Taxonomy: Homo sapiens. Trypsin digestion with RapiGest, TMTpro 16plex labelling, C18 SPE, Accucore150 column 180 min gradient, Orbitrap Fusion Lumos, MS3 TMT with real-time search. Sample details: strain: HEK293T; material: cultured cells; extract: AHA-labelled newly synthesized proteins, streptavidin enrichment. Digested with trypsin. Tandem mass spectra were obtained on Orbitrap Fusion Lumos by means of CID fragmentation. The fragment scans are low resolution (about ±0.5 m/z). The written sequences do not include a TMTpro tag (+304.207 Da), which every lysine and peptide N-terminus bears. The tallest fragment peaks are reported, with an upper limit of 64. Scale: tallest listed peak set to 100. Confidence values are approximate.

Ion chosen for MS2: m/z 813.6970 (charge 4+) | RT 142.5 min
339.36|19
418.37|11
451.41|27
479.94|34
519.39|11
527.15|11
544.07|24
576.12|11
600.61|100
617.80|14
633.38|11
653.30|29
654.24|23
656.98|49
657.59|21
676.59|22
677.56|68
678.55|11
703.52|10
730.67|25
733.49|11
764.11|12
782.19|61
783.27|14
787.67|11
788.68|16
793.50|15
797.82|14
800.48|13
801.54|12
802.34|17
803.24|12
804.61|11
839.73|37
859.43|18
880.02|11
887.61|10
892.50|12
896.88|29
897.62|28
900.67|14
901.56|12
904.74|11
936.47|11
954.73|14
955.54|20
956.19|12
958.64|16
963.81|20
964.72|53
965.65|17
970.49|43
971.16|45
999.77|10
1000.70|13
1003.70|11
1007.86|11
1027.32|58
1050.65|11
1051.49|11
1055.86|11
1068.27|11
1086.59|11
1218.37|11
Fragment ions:
451.41  y1 +K
677.56  y3 +PE
339.36  y3^2+
892.50  y5 +SQ
782.19  y11^2+
839.73  y12^2+ +D
970.49  y14^2+ +FD
1027.32  y15^2+ +I
418.37  b1 +I
519.39  b2 +T
859.43  b5 +PEN
958.64  b6 +V
479.94  b6^2+
1086.59  b7 +Q
600.61  b8^2+ +I
656.98  b9^2+ +I
1055.86  b16^2+ or y6
678.55  y3 isotope
First choice: ITPENVQIIFDDPLPISYSQPEK [near certain]
Calculated mass: 3250.7622 Da; Precursor mass error: -1.0 ppm; Explained intensity: 44%; Bond coverage: 12 of 22; Protein: Ankyrin repeat domain-containing protein 17 (ANKRD17, O75179); Precursor neutral mass: 3250.759 Da; Residues whose order the peaks leave open: P3-N5, F10-D11, P13-Y18, S19-Q20, P21-E22